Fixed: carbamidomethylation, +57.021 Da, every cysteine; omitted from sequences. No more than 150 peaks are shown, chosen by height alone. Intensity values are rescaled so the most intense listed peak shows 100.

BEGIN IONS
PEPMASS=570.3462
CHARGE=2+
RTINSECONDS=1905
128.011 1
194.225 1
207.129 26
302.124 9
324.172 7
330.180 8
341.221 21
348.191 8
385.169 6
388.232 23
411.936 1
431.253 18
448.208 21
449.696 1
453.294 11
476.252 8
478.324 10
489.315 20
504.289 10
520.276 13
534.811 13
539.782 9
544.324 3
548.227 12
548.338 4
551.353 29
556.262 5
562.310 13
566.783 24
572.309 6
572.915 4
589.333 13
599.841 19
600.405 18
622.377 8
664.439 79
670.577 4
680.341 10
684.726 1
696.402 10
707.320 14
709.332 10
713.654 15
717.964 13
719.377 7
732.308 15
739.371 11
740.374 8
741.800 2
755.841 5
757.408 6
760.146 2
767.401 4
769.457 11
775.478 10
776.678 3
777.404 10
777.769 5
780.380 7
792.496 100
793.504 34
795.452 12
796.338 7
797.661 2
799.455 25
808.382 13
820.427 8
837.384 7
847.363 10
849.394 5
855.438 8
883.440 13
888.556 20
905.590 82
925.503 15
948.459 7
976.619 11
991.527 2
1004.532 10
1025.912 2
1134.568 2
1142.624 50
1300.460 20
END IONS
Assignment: YAIQIPLPPK, 99%
Modifications: none
Molecular formula: C56H90N12O13
Mass error: +2.5 ppm
Bond coverage: 6 of 9
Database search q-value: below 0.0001
Precursor neutral mass: 1138.678 Da
Residues whose order the peaks leave open: P6-L7, P8-K10
Annotated peaks: {"792.496": "y7", "905.590": "y8", "664.439": "y6", "793.504": "y7 isotope", "551.353": "y5", "341.221": "y3", "888.556": "y8-NH3", "589.333": "b5", "453.294": "y8++", "976.619": "y9", "775.478": "y7-NH3", "348.191": "b3", "476.252": "b4", "330.180": "b3-H2O", "572.309": "b5-NH3"}

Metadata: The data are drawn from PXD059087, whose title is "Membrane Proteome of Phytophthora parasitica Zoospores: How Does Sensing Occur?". Source organism: Phytophthora nicotianae. Recorded for this sample: material: zoospore flagella membrane fraction; time: zoospore stage; medium: V8 liquid medium, then 2% water agar for 7 days, zoospores released in water; extract: membrane-enriched (Mem-PER), SDS-PAGE gel band in-gel tryptic digest. The digest was prepared with trypsin. Mass spectrometer: timsTOF Pro.